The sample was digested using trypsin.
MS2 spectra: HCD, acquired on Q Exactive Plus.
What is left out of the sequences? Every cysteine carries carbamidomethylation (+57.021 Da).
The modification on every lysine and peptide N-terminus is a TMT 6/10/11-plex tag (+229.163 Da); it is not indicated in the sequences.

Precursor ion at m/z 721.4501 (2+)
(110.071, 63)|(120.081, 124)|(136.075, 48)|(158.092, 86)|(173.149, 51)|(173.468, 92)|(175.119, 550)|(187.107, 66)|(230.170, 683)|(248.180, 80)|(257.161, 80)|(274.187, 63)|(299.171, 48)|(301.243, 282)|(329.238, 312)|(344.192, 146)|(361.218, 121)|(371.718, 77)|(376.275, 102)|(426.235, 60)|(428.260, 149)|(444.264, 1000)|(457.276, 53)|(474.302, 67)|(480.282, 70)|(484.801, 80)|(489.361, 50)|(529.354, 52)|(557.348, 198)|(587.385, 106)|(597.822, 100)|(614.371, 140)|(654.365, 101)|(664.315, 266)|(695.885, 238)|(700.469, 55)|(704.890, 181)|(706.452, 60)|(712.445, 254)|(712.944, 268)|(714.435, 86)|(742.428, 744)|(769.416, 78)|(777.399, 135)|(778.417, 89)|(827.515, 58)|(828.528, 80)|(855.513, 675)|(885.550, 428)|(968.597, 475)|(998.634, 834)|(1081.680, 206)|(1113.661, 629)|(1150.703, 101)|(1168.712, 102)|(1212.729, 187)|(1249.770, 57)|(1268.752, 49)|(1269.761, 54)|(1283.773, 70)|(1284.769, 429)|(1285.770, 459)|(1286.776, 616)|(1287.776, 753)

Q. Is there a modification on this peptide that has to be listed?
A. No, none to report.

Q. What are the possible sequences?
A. VDIGQILISVR
Estimated probability: 99%

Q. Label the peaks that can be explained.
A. 175.119 y1, 274.187 y2, 361.218 y3, 474.302 y4, 587.385 y5, 700.469 y6, 828.528 y7, 885.550 y8, 998.634 y9, 1113.661 y10, 329.238 b1, 444.264 b2, 557.348 b3, 614.371 b4, 742.428 b5, 855.513 b6, 968.597 b7, 1081.680 b8, 1168.712 b9, 158.092 y1-NH3, 257.161 y2-NH3, 344.192 y3-NH3, 457.276 y4-NH3, 1150.703 b9-H2O, 1249.770 b10-H2O, 301.243 a1, 529.354 a3, 714.435 a5, 827.515 a6, 712.445 parent-H2O^2+, 187.107 int SV, 299.171 int IGQ, 230.170 cleaved tag, 712.944 parent-H2O^2+ isotope